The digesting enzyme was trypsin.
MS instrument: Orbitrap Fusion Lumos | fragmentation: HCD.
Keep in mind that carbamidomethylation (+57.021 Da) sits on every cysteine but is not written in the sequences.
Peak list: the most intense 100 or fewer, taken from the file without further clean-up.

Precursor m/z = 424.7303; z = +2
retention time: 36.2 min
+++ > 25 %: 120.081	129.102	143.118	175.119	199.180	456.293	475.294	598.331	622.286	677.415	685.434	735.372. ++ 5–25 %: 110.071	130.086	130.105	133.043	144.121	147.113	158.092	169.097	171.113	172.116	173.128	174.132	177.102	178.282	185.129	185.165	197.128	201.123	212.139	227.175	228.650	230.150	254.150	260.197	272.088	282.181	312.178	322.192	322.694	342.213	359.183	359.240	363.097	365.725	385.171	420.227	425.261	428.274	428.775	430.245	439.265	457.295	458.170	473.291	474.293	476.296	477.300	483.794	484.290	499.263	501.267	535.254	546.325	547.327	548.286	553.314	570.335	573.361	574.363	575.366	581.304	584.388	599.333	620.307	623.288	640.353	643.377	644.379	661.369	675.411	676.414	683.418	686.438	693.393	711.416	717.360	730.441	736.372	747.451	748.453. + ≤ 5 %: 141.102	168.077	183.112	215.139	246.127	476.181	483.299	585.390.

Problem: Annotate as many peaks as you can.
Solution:
y1 147.113
y2 260.197
y3 420.227
y4 535.254
y5 622.286
y6 735.372
b2 227.175
y1-H2O 129.102
y1-NH3 130.086
y6-H2O 717.360
y6-H2O 2+ 359.183
a2 199.180
internal-SDC 363.097
internal-LSDC 476.181
immonium C(cam) 133.043
y1-H2O iso1 130.105
y5 iso1 623.288
y6 iso1 736.372

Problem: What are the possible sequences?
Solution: LLSDCLK, almost certain

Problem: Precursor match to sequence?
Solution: The error is -1.5 ppm, given a calculated m/z of 424.7309.

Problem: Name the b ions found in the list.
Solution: b2.